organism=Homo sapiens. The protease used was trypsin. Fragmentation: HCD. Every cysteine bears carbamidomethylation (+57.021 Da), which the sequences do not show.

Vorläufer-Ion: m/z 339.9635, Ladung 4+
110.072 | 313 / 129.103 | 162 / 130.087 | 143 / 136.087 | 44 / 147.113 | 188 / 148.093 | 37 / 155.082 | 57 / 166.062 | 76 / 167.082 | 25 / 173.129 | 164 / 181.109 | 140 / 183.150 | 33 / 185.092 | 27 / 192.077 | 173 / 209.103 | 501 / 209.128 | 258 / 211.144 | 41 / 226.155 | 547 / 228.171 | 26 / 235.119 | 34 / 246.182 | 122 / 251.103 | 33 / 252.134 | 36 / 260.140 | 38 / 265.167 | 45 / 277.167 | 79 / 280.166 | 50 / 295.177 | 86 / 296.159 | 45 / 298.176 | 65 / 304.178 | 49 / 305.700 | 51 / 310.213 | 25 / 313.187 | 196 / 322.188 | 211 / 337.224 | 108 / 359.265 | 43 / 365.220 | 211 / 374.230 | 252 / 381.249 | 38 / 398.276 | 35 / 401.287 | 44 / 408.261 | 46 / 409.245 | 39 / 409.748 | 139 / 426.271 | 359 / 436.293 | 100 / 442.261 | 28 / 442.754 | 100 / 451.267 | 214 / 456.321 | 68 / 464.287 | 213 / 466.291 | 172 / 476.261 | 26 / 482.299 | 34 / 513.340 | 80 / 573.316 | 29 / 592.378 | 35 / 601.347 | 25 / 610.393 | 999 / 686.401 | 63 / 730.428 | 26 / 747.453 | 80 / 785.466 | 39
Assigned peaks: 147.113 (y1) | 246.182 (y2) | 359.265 (y3) | 456.321 (y4) | 513.340 (y5) | 409.748 (y8++) | 466.291 (y9++) | 226.155 (b2) | 313.187 (b3) | 426.271 (b4) | 610.393 (b6) | 305.700 (b6++) | 747.453 (b7) | 374.230 (b7++) | 451.267 (b9++) | 129.103 (y1-H2O) | 130.087 (y1-NH3) | 228.171 (y2-H2O) | 209.128 (b2-NH3) | 295.177 (b3-H2O) | 296.159 (b3-NH3) | 148.093 (b3-H2O++) | 408.261 (b4-H2O) | 409.245 (b4-NH3) | 592.378 (b6-H2O) | 730.428 (b7-NH3) | 442.261 (b9-H2O++) | 442.754 (b9-NH3++) | 398.276 (a4) | 155.082 (internal-PG) | 167.082 (internal-PS-H2O) | 181.109 (internal-AH-CO) | 183.150 (internal-PL-CO) | 185.092 (internal-PS) | 209.103 (internal-AH) | 211.144 (internal-PL) | 235.119 (internal-HP) | 252.134 (internal-PGP) | 280.166 (internal-PSL-H2O) | 298.176 (internal-PSL) | 310.213 (internal-PLV) | 322.188 (internal-LAH) | 365.220 (internal-PGPL) | 464.287 (internal-PGPLV) | 482.299 (internal-PSLLA) | 110.072 (immonium H)
Candidates, best first: {"KPSLLAHPGPLVK": "99%"}
Mods: none | Chemical formula: C64H109N17O15 | Calculated mass: 1355.8289 Da | Matched intensity: 85% | Precursor neutral mass: 1355.825 Da | Order taken from the database: K1-P2